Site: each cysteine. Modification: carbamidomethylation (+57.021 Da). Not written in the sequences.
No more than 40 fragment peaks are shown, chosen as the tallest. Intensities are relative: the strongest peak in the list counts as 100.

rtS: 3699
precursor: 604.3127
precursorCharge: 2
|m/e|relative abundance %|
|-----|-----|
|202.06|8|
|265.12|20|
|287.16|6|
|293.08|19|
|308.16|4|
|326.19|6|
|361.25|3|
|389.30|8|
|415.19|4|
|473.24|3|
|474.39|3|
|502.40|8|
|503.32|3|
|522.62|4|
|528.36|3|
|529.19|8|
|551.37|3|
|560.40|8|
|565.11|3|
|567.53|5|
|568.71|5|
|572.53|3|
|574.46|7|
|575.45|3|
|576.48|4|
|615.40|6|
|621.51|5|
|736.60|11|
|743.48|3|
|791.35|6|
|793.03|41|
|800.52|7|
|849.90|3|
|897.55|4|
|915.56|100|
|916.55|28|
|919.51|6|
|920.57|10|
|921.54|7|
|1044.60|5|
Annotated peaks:
- y3 +LEK, 389.30
- y4 +L, 502.40
- y5 +L, 615.40
- y6 +Q, 743.48
- y7 +G, 800.52
- y8 +N[Deamidated], 915.56
- b2 +YE, 293.08
- y8-H2O, 897.55
- a2, 265.12
- y4 13C, 503.32
- y8 13C, 916.55
Best hit: YEN[Deamidated]GQLLLEK
Reliability: very strong
Close rivals: none
Modifications: deamidation on N3
Precursor mass error: -2.0 ppm
Matched intensity: 52%
Bond coverage: 6 of 9
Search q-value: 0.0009
Neutral mass: 1206.611 Da
Order taken from the database: Y1-E2, L8-K10

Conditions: Species listed for the study: Mesomycoplasma hyopneumoniae 232 and Mycoplasma feriruminatoris. Digestion enzyme: trypsin. Instrument: LTQ Orbitrap Velos (fragmentation by CID). Fragment masses are of low resolution, good to about 0.5 m/z.